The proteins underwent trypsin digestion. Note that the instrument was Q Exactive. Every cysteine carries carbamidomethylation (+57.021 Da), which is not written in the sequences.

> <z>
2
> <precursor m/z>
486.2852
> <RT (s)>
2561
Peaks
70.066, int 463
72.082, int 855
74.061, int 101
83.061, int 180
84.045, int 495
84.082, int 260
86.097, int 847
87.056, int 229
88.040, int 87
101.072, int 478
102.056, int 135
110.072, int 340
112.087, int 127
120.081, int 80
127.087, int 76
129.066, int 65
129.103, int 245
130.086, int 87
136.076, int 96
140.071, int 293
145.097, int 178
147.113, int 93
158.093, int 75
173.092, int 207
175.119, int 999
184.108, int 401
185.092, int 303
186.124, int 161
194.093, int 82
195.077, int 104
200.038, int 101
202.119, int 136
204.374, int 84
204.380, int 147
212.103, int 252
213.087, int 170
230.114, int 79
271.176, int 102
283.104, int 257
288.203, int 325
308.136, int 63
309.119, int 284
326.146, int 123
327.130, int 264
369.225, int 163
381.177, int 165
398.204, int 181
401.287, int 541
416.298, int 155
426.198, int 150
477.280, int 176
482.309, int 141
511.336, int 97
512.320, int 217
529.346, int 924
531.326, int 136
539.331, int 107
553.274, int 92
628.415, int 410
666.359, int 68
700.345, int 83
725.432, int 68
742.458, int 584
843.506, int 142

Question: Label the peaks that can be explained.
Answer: y1+ = 175.119, y2+ = 288.203, y3+ = 401.287, y4+ = 529.346, y5+ = 628.415, y6+ = 742.458, y7+ = 843.506, b2+ = 230.114, y1-NH3+ = 158.093, y2-NH3+ = 271.176, y4-H2O+ = 511.336, y4-NH3+ = 512.320, y6-NH3+ = 725.432, b2-H2O+ = 212.103, b2-NH3+ = 213.087, b3-H2O+ = 326.146, b3-NH3+ = 327.130, b4-NH3+ = 426.198, b5-H2O+ = 553.274, b6-H2O+ = 666.359, a1+ = 101.072, a2+ = 202.119, p-H2O++ = 477.280, imm V = 72.082, imm T = 74.061, imm Q-NH3 = 84.045, imm L/I = 86.097, imm N = 87.056, imm R-NH3 = 112.087

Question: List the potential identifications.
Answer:
  QTNVQLIR: near certain, 99%

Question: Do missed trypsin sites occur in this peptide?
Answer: Missed cleavages: none.